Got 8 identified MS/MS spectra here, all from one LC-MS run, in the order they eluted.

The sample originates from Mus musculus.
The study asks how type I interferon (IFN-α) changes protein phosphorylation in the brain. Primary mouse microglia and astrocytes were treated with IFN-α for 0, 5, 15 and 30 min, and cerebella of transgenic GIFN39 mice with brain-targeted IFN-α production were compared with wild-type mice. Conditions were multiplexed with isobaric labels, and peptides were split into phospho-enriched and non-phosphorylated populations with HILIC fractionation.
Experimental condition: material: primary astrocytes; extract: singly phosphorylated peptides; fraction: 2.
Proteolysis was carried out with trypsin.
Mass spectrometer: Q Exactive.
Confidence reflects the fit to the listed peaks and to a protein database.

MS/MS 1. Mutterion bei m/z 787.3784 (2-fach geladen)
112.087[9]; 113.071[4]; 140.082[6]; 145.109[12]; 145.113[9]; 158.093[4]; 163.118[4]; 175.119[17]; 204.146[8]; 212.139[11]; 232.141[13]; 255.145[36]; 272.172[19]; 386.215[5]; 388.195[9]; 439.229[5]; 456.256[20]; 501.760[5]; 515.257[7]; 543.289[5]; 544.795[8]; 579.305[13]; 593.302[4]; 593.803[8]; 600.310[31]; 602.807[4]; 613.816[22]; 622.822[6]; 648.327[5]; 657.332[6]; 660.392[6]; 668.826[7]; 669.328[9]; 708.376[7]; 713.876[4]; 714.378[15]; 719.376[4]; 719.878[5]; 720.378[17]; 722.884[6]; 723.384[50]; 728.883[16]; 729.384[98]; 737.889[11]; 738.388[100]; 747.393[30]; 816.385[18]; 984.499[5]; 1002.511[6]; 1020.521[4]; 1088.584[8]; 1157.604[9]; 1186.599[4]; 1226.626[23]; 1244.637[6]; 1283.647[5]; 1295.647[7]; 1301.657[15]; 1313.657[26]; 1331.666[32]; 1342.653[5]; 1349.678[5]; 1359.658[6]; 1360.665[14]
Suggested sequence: (+144.10)-SSS(+79.97)K(+144.10)SEGSPSPR (prob. 98%)
Peak identities:
* 112.09 = Imm-R-NH3
* 145.11 = tag ion
* 158.09 = y1-NH3
* 175.12 = y1
* 204.15 = a1
* 232.14 = b1
* 255.15 = y2-NH3
* 272.17 = y2
* 388.20 = b3-H3PO4
* 439.23 = y4-NH3
* 456.26 = y4
* 543.29 = y5
* 544.80 = y9++
* 579.31 = y10-H3PO4++
* 600.31 = y6
* 602.81 = b10-H3PO4++
* 622.82 = y11-H3PO4++
* 660.39 = b4-H3PO4
* 738.39 = precursor-H3PO4++
* 816.39 = y8
* 1020.52 = b8-H3PO4
* 1088.58 = y9
* 1157.60 = y10-H3PO4
* 1244.64 = y11-H3PO4
* 1301.66 = b11-H3PO4

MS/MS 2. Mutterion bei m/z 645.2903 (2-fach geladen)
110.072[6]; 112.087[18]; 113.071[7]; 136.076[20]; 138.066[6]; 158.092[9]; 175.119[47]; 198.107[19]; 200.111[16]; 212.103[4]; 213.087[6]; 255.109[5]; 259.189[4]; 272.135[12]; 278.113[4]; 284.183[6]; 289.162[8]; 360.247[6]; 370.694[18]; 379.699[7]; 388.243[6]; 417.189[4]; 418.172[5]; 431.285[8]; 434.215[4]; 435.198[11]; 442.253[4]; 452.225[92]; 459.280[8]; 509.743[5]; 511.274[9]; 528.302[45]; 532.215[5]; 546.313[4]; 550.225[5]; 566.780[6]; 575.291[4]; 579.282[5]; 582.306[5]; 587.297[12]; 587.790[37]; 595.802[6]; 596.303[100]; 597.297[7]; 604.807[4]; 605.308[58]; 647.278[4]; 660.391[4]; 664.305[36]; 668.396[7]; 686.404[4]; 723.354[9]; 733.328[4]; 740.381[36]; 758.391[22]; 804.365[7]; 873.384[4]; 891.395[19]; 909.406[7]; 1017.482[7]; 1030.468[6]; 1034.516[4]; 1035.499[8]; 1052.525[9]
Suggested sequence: (+144.10)-RSAS(+79.97)PDYNR (prob. 99%)
Peak identities:
* 112.09 = Imm-R-NH3
* 136.08 = Imm-Y
* 158.09 = y1-NH3
* 175.12 = y1
* 213.09 = internal PD
* 272.14 = y2-NH3
* 278.11 = internal YN
* 289.16 = y2
* 360.25 = a2
* 370.69 = b6-H3PO4++
* 388.24 = b2
* 431.29 = a3
* 434.22 = y3-H2O
* 435.20 = y3-NH3
* 442.25 = b3-NH3
* 452.23 = y3
* 459.28 = b3
* 528.30 = b4-H3PO4
* 550.23 = y4-NH3
* 596.30 = precursor-H3PO4++
* 647.28 = y5-NH3
* 664.31 = y5
* 733.33 = y6-H3PO4
* 740.38 = b6-H3PO4
* 804.37 = y7-H3PO4
* 891.40 = y8-H3PO4
* 1017.48 = b8-H3PO4

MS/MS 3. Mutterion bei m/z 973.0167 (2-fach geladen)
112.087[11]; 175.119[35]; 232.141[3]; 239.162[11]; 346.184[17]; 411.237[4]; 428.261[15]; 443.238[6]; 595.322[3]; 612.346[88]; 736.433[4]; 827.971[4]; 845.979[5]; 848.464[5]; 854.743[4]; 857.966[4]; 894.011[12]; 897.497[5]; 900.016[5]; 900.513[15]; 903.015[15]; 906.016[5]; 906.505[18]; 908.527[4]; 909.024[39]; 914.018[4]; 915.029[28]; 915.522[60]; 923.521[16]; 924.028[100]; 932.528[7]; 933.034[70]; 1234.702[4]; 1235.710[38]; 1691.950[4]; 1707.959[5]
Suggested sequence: (+144.10)-SGGPPPK(+144.10)RST(+79.97)PSGPVR (prob. 85%)
Peak identities:
* 112.09 = Imm-R-NH3
* 175.12 = y1
* 232.14 = b1
* 346.18 = b3
* 411.24 = y4-NH3
* 428.26 = y4
* 443.24 = b4
* 595.32 = y6-NH3
* 612.35 = y6
* 924.03 = precursor-H3PO4++
* 1235.71 = b10-H3PO4

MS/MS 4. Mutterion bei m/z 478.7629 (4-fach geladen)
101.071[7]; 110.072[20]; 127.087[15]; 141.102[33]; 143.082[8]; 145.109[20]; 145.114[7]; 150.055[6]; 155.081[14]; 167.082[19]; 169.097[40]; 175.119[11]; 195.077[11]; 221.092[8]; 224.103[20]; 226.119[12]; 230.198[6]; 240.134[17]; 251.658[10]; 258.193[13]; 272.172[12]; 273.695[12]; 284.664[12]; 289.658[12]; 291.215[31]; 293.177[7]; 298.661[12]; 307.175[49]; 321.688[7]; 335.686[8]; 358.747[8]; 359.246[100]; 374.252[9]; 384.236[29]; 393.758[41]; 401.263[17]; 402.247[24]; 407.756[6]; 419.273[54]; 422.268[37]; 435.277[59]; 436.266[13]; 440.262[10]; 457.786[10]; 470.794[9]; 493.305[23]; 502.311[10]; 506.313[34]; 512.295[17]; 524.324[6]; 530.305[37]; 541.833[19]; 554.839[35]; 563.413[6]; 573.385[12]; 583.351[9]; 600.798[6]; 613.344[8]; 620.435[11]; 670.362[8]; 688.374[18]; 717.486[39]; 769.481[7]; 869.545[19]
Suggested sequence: (+144.10)-LGSQTGPAATS(+79.97)PGK(+144.10)K(+144.10) (prob. 95%)
Peak identities:
* 101.07 = Imm-Q
* 145.11 = tag ion
* 226.12 = internal GPA
* 230.20 = a1
* 240.13 = internal PAA
* 258.19 = b1
* 273.70 = y2-NH3++
* 291.22 = y1
* 359.25 = y4++
* 374.25 = a3
* 384.24 = b3-H2O
* 393.76 = y5-H3PO4++
* 402.25 = b3
* 502.31 = a4
* 512.30 = b4-H2O
* 530.31 = b4
* 563.41 = y2
* 613.34 = b5-H2O
* 620.44 = y3
* 670.36 = b6-H2O
* 688.37 = b6
* 717.49 = y4

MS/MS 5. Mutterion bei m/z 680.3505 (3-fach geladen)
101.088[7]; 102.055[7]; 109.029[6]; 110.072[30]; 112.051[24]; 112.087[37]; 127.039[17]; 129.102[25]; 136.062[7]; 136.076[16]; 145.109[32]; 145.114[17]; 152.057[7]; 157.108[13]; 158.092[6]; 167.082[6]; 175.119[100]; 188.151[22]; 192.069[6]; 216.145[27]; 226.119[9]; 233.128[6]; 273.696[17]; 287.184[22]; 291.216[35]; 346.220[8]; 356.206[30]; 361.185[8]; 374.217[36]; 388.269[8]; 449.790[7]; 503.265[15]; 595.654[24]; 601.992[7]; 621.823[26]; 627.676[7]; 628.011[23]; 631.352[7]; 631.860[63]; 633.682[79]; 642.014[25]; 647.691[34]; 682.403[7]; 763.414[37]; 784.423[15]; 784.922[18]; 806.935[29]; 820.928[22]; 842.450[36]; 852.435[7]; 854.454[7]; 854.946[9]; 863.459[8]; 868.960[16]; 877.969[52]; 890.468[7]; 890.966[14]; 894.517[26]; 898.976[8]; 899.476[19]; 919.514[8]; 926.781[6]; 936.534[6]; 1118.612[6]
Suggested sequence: (+144.10)-AASPYSQRPAS(+79.97)PTAVRR (prob. 85%)
Peak identities:
* 112.09 = Imm-R-NH3
* 136.08 = Imm-Y
* 145.11 = tag ion
* 157.11 = y1-H2O
* 158.09 = y1-NH3
* 175.12 = y1
* 188.15 = a1
* 216.15 = b1
* 287.18 = b2
* 346.22 = a3
* 356.21 = b3-H2O
* 374.22 = b3
* 503.27 = b8++
* 621.82 = b11-H3PO4++
* 647.69 = precursor-H3PO4+++
* 682.40 = y6-NH3
* 784.42 = y14-H3PO4++
* 784.92 = y14-H3PO4++ M+1
* 863.46 = y16-H3PO4++
* 936.53 = y9-H3PO4

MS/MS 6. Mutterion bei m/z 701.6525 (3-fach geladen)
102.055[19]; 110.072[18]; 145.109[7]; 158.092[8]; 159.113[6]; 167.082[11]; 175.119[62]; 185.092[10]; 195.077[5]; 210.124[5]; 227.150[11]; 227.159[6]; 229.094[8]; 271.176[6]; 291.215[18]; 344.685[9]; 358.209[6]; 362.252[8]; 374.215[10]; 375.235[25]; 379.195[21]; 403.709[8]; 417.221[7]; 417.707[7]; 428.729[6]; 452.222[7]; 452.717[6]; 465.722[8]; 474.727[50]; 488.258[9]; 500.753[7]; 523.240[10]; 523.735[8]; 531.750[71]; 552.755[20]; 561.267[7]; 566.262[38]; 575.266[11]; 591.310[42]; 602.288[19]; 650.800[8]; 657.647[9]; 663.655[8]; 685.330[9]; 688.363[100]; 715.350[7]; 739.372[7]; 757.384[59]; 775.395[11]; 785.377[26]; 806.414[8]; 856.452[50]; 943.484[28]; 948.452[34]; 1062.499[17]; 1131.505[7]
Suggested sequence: (+144.10)-ERESSTNNSVS(+79.97)PSESLR (prob. 99%)
Peak identities:
* 102.06 = Imm-E
* 145.11 = tag ion
* 158.09 = y1-NH3
* 167.08 = internal PS-H2O
* 175.12 = y1
* 185.09 = internal PS
* 229.09 = internal NN
* 271.18 = y2-NH3
* 344.69 = y6++
* 358.21 = y3-NH3
* 375.24 = y3
* 379.20 = y7-H3PO4++
* 417.71 = b6++
* 428.73 = y8-H3PO4++
* 465.72 = b7-H2O++
* 474.73 = b7++
* 523.24 = b8-NH3++
* 531.75 = b8++
* 566.26 = b9-H2O++
* 575.27 = b9++
* 591.31 = y5
* 688.36 = y6
* 715.35 = b5-H2O
* 757.38 = y7-H3PO4
* 856.45 = y8-H3PO4
* 943.48 = y9-H3PO4
* 948.45 = b7
* 1062.50 = b8
* 1131.51 = b9-H2O

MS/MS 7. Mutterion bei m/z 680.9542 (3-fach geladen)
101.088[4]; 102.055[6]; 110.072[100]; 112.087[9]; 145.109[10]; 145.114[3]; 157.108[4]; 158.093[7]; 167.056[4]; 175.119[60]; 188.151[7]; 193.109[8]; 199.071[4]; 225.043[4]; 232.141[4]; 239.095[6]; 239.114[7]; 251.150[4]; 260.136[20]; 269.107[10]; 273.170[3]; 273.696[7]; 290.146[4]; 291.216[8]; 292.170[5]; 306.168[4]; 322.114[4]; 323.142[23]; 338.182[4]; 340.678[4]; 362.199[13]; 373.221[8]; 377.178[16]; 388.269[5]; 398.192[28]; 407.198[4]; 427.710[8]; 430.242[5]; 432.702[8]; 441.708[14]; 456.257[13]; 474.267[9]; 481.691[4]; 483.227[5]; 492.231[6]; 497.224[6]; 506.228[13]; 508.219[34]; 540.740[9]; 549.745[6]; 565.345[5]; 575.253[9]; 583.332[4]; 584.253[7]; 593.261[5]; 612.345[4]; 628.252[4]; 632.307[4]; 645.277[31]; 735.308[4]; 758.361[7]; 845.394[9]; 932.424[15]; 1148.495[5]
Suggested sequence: (+144.10)-DLTHS(+79.97)DSESSLHMSDR (prob. 98%)
Peak identities:
* 102.06 = Imm-E
* 110.07 = Imm-H
* 112.09 = Imm-R-NH3
* 145.11 = tag ion
* 157.11 = y1-H2O
* 158.09 = y1-NH3
* 175.12 = y1
* 232.14 = a1
* 239.11 = internal TH
* 251.15 = internal LH
* 260.14 = b1
* 269.11 = internal HM
* 290.15 = y2
* 306.17 = b4++
* 323.14 = y5++
* 338.18 = internal SLH
* 340.68 = b5-H3PO4++
* 373.22 = b2
* 377.18 = y3
* 398.19 = b6-H3PO4++
* 441.71 = b7-H3PO4++
* 456.26 = b3-H2O
* 474.27 = b3
* 481.69 = b7-H2O++
* 506.23 = b8-H3PO4++
* 508.22 = y4
* 549.75 = b9-H3PO4++
* 593.26 = b10-H3PO4++
* 628.25 = y5-NH3
* 645.28 = y5
* 735.31 = y13-H3PO4++
* 758.36 = y6
* 845.39 = y7
* 932.42 = y8
* 1148.50 = y10

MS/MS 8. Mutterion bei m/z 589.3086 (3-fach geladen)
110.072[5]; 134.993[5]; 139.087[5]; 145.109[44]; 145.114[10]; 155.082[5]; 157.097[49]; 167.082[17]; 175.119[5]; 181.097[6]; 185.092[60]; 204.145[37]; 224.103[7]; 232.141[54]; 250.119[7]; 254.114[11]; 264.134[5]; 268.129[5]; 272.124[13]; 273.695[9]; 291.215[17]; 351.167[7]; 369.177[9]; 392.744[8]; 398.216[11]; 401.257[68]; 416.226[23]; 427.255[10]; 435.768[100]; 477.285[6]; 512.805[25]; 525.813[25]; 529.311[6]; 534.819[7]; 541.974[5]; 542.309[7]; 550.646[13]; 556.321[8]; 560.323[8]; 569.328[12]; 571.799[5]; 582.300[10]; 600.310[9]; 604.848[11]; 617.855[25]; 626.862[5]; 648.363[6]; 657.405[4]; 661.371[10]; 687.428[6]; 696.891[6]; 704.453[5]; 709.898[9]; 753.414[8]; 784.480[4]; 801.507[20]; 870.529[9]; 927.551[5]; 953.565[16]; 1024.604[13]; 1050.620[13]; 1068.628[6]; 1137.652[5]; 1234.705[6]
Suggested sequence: (+144.10)-SPSPSPTS(+79.97)PGSLRK(+144.10) (prob. 98%)
Peak identities:
* 145.11 = tag ion
* 155.08 = internal PG
* 157.10 = internal PS-CO
* 167.08 = internal PS-H2O
* 185.09 = internal PS
* 204.15 = a1
* 232.14 = b1
* 254.11 = internal SPS-H2O
* 272.12 = internal SPS
* 291.22 = y1
* 369.18 = internal PSPS
* 392.74 = y6-NH3++
* 398.22 = b3-H2O
* 401.26 = y6++
* 416.23 = b3
* 435.77 = y7-H3PO4++
* 534.82 = y9-H3PO4++
* 582.30 = b5-H2O
* 600.31 = b5
* 626.86 = y11-H3PO4++
* 687.43 = y5-NH3
* 704.45 = y5
* 784.48 = y6-NH3
* 801.51 = y6
* 870.53 = y7-H3PO4
* 1068.63 = y9-H3PO4